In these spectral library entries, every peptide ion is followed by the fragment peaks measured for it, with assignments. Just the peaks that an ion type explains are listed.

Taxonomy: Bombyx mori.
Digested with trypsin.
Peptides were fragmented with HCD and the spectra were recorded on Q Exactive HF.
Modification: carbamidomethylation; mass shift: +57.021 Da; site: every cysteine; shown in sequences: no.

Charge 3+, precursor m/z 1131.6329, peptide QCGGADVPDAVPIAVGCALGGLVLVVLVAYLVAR
136.076 96 imm(Y)
175.119 108 y(1)
183.149 78 internal-PI-CO
211.145 75 internal-PI
246.156 122 y(2)
282.182 223 internal-PIA
284.125 65 internal-PDA
289.097 92 b(2)
345.225 163 y(3)
381.250 97 internal-AVPI
383.194 72 internal-ADVP
438.272 58 internal-PIAVG
458.310 119 y(4)
571.194 65 b(6)-H2O
572.178 162 b(6)-NH3
589.203 74 b(6)
621.373 340 y(5)
670.265 68 b(7)-H2O
671.250 142 b(7)-NH3
688.272 505 b(7)
692.410 323 y(6)
791.478 496 y(7)
904.562 289 y(8)
971.390 189 b(10)
1003.632 469 y(9)
1052.443 115 b(11)-H2O
1070.458 999 b(11)
1102.701 496 y(10)
1162.201 116 y(23)^2
1215.785 567 y(11)
1280.590 96 b(13)
1314.852 411 y(12)
1427.935 118 y(13)
1450.703 160 b(15)
1484.959 214 y(14)
1541.981 463 y(15)
1655.064 124 y(16)
1726.108 63 y(17)
1943.153 77 y(19)
Confidence: very strong

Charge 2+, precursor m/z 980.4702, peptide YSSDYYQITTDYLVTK
129.103 257 y(1)-H2O
136.076 999 imm(Y)
147.113 151 y(1)
223.109 132 a(2)
248.161 218 y(2)
251.104 157 b(2)
347.230 123 y(3)
453.163 169 b(4)
588.228 107 a(5)
616.226 120 b(5)
623.380 107 y(5)
940.503 465 y(8)
1020.428 107 b(8)
1035.580 185 y(9)-H2O
1053.588 334 y(9)
1181.648 305 y(10)
1344.711 267 y(11)
Confidence: very strong

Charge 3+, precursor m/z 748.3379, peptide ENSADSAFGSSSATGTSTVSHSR
120.081 622 imm(F)
175.119 999 y(1)
226.083 538 b(2)-H2O
244.094 559 b(2)
313.115 472 b(3)-H2O
384.152 286 b(4)-H2O
486.241 362 y(4)
686.355 280 y(6)
711.336 894 y(15)^2
742.658 380 prec-NH3^3
773.394 401 y(7)
784.869 964 y(16)^2
820.388 526 y(17)^2
863.903 549 y(18)^2
921.419 716 y(19)^2
931.461 768 y(9)
1000.453 509 y(21)^2
1032.510 780 y(10)
1421.663 282 y(15)
Confidence: very strong

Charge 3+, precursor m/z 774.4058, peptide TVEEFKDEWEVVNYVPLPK
120.081 231 imm(F)
129.103 285 y(1)-H2O
130.087 46 y(1)-NH3
136.076 225 imm(Y)
147.113 90 y(1)
159.092 260 imm(W)
173.129 999 a(2)
183.113 46 b(2)-H2O
183.150 61 internal-PL-CO
201.124 393 b(2)
211.145 45 internal-PL
214.119 78 internal-VN
226.156 94 y(2)-H2O
229.119 40 internal-VE
244.166 702 y(2)
250.119 53 internal-NY-CO
259.093 48 internal-EE
278.114 57 internal-NY
330.167 63 b(3)
377.183 134 internal-VNY
454.304 640 y(4)
459.209 50 b(4)
465.278 47 y(8)^2
476.252 42 internal-VVNY
553.373 174 y(5)
606.279 40 b(5)
647.287 253 b(10)^2
696.822 210 b(11)^2
716.436 210 y(6)
746.355 61 b(12)^2
803.377 39 b(13)^2
830.480 587 y(7)
884.910 101 b(14)^2
929.549 335 y(8)
934.437 53 b(15)^2
978.443 119 b(8)
1028.618 117 y(9)
1052.525 61 y(17)-NH3^2
1061.035 154 y(17)^2
1157.665 40 y(10)
1164.520 115 b(9)
1293.568 259 b(10)
1392.637 121 b(11)
Confidence: very strong

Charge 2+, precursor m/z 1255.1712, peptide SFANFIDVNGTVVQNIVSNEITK
120.081 711 imm(F)
129.103 286 y(1)-H2O
147.113 256 y(1)
186.088 191 internal-AN
207.114 351 a(2)
215.140 413 internal-IT
234.124 147 internal-NF-CO
235.108 313 b(2)
243.135 738 internal-EI
248.161 310 y(2)
262.119 156 internal-NF
306.145 170 b(3)
333.157 243 internal-FAN
361.246 195 y(3)
420.189 296 b(4)
490.285 164 y(4)
549.247 181 b(5)-H2O
550.230 259 b(5)-NH3
567.258 588 b(5)
604.332 212 y(5)
663.316 194 b(6)-NH3
680.343 226 b(6)
691.364 999 y(6)
790.434 639 y(7)
795.369 206 b(7)
877.412 166 b(8)-NH3
894.439 284 b(8)
903.518 198 y(8)
1017.562 419 y(9)
1128.598 178 y(10)-NH3
1145.621 557 y(10)
1244.689 771 y(11)
1246.653 629 prec-NH3^2
1343.759 308 y(12)
1364.690 157 b(13)
1444.814 151 y(13)
1501.830 569 y(14)
1615.871 848 y(15)
1714.943 245 y(16)
1829.968 591 y(17)
1943.052 190 y(18)
Confidence: very strong

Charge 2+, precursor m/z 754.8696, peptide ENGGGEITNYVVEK
129.103 561 y(1)-H2O
130.087 226 y(1)-NH3
136.076 410 imm(Y)
147.113 467 y(1)
187.072 220 internal-GE
216.099 242 a(2)
226.083 401 b(2)-H2O
244.094 279 b(2)
258.146 267 y(2)-H2O
276.156 367 y(2)
283.105 171 b(3)-H2O
301.115 156 b(3)
340.126 174 b(4)-H2O
375.225 408 y(3)
379.163 117 internal-TNY
397.148 164 b(5)-H2O
474.294 230 y(4)
526.191 296 b(6)-H2O
637.358 155 y(5)
740.323 233 b(8)-H2O
745.863 271 prec-H2O^2
746.359 293 prec-NH3^2
751.403 271 y(6)
852.449 999 y(7)
965.534 632 y(8)
1017.428 122 b(10)-H2O
1094.579 164 y(9)
1151.599 225 y(10)
1208.621 154 y(11)
1265.643 329 y(12)
Confidence: very strong